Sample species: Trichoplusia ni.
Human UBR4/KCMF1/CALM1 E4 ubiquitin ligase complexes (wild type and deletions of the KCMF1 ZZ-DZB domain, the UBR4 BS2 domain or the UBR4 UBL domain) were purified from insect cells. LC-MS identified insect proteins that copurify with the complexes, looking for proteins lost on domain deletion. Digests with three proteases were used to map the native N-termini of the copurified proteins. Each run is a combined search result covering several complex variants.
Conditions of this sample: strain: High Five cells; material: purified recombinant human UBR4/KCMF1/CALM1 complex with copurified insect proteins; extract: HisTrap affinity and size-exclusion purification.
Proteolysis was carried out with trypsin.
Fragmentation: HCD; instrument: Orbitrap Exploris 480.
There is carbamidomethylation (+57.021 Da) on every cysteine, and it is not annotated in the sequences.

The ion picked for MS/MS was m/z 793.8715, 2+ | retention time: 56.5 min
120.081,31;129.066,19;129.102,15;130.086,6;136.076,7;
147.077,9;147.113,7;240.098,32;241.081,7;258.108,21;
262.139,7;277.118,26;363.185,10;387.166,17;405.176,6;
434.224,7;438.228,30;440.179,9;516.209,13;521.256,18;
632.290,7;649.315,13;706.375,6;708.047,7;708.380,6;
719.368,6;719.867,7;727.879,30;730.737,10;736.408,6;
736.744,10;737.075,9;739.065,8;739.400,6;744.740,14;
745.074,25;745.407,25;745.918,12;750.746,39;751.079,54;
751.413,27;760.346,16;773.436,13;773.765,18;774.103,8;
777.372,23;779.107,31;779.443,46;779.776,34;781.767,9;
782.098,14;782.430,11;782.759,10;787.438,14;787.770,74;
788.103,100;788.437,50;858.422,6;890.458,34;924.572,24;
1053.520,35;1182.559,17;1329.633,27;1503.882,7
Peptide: EQFEYLQQSATDK, probability 99%
Modified residues: none
Theoretical neutral mass: 1585.7260 Da
Mass error: +1.5 ppm
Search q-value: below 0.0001
Protein: Ankyrin-1-like isoform X1 (LOC113497879, A0A7E5VYS0)
Location: 2376-2388
Precursor neutral mass: 1585.728 Da
Stretches of unproven order: E1-Q2
Annotation:
120.081,31 <immonium F>;129.066,19 <n/a>;129.102,15 <y1-H2O>;130.086,6 <y1-NH3>;136.076,7 <immonium Y>;
147.077,9 <n/a>;147.113,7 <y1>;240.098,32 <b2-H2O>;241.081,7 <b2-NH3>;258.108,21 <b2>;
262.139,7 <y2>;277.118,26 <n/a>;363.185,10 <y3>;387.166,17 <b3-H2O>;405.176,6 <b3>;
434.224,7 <y4>;438.228,30 <n/a>;440.179,9 <internal FEY>;516.209,13 <b4-H2O>;521.256,18 <y5>;
632.290,7 <y6-NH3>;649.315,13 <y6>;706.375,6 <n/a>;708.047,7 <n/a>;708.380,6 <n/a>;
719.368,6 <n/a>;719.867,7 <n/a>;727.879,30 <n/a>;730.737,10 <n/a>;736.408,6 <n/a>;
736.744,10 <n/a>;737.075,9 <n/a>;739.065,8 <n/a>;739.400,6 <n/a>;744.740,14 <n/a>;
745.074,25 <n/a>;745.407,25 <n/a>;745.918,12 <n/a>;750.746,39 <n/a>;751.079,54 <n/a>;
751.413,27 <n/a>;760.346,16 <y7-NH3>;773.436,13 <n/a>;773.765,18 <n/a>;774.103,8 <n/a>;
777.372,23 <y7>;779.107,31 <n/a>;779.443,46 <n/a>;779.776,34 <n/a>;781.767,9 <n/a>;
782.098,14 <n/a>;782.430,11 <n/a>;782.759,10 <n/a>;787.438,14 <n/a>;787.770,74 <n/a>;
788.103,100 <n/a>;788.437,50 <n/a>;858.422,6 <n/a>;890.458,34 <y8>;924.572,24 <n/a>;
1053.520,35 <y9>;1182.559,17 <y10>;1329.633,27 <y11>;1503.882,7 <n/a>